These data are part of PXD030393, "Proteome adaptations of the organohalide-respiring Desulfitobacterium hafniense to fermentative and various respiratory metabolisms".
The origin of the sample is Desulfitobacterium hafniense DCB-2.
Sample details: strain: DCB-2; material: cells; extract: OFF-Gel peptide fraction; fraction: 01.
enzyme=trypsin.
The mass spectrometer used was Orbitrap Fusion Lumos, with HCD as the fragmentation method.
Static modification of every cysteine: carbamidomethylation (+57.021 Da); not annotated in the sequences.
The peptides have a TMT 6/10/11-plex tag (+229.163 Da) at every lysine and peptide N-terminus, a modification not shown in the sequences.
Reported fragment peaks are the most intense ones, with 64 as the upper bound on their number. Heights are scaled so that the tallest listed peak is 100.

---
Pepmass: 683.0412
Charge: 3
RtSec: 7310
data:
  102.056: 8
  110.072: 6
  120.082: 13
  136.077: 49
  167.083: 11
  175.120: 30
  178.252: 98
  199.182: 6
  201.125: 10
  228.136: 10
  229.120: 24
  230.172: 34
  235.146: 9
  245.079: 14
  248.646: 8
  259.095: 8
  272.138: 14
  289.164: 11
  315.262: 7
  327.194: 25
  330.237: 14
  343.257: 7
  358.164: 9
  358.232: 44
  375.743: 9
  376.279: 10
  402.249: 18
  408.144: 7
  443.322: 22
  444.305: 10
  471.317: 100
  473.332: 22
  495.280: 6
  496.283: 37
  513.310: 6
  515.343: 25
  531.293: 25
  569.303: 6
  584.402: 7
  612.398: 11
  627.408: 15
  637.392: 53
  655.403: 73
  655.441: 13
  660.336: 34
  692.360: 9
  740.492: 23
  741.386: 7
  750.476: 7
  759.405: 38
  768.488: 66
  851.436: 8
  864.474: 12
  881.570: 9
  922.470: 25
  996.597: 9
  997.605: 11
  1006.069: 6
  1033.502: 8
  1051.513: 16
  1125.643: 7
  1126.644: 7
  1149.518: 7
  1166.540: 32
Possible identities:
  GALPSLIDEYVEEINR (prob. 99%)
Modified residues: only the fixed ones | Monoisotopic mass: 2046.0836 Da | Protein match: Bifunctional NAD(P)H-hydrate repair enzyme (nnrD, B8G279) | Taxon: Desulfitobacterium hafniense | Order not shown by the fragments: G1-A2, P4-S5
What each peak is:
m/z 175.120: y(1)
m/z 289.164: y(2)
m/z 402.249: y(3)
m/z 531.293: y(4)
m/z 660.336: y(5)
m/z 759.405: y(6)
m/z 922.470: y(7)
m/z 1051.513: y(8)
m/z 1166.540: y(9)
m/z 358.232: b(2)
m/z 471.317: b(3)
m/z 655.403: b(5)
m/z 768.488: b(6)
m/z 881.570: b(7)
m/z 996.597: b(8)
m/z 1125.643: b(9)
m/z 272.138: y(2)-NH3
m/z 1033.502: y(8)-H2O
m/z 1149.518: y(9)-NH3
m/z 637.392: b(5)-H2O
m/z 750.476: b(6)-H2O
m/z 330.237: a(2)
m/z 443.322: a(3)
m/z 627.408: a(5)
m/z 740.492: a(6)
m/z 201.125: int(SL)
m/z 228.136: int(IN)
m/z 229.120: int(ID)
m/z 245.079: int(DE)
m/z 259.095: int(EE)
m/z 358.164: int(IDE)
m/z 408.144: int(DEY)
m/z 102.056: immonium E
m/z 136.077: immonium Y
m/z 230.172: whole tag
m/z 997.605: b(8)+i
m/z 1126.644: b(9)+i